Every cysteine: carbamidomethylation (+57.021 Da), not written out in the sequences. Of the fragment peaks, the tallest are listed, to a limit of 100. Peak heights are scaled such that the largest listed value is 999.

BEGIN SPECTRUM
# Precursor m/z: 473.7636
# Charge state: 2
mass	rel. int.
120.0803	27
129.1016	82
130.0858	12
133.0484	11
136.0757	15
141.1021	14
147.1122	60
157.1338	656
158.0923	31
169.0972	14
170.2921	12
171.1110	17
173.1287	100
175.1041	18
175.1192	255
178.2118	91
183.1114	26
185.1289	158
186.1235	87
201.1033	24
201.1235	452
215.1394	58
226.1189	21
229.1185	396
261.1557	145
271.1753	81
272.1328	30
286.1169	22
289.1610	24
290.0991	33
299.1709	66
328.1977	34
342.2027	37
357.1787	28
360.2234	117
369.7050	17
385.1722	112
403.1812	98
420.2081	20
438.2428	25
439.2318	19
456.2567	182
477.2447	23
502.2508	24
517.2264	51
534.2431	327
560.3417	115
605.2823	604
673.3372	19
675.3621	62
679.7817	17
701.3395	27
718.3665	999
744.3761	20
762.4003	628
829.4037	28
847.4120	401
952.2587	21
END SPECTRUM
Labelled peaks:
147.1122 y1+ +K
261.1557 y2+ +N
360.2234 y3+ +V
560.3417 y5+ +SI
675.3621 y6+ +D
762.4003 y7+ +S
438.2428 y8++ +I
185.1289 b2+ +AI
129.1016 y1-H2O+
130.0858 y1-NH3+
744.3761 y7-H2O+
157.1338 a2+
290.0991 int(SDS)
403.1812 int(ISDS)
Leading candidate: AISDSIVNK (confidence 0.99)
Molecular formula: C40H71N11O15
Precursor error: -0.5 ppm
Explained intensity: 31%
Cleavages seen: 7 of 8
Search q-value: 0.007
Protein match: Uncharacterized protein LOC113503664 (LOC113503664, A0A7E5WL72)
Residues: 810-818
Organism: Trichoplusia ni

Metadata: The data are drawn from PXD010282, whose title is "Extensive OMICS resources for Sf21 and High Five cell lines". The study's record names Spodoptera frugiperda and Trichoplusia ni. The protease used was trypsin. Note that fragments of known charge are reported as if singly charged.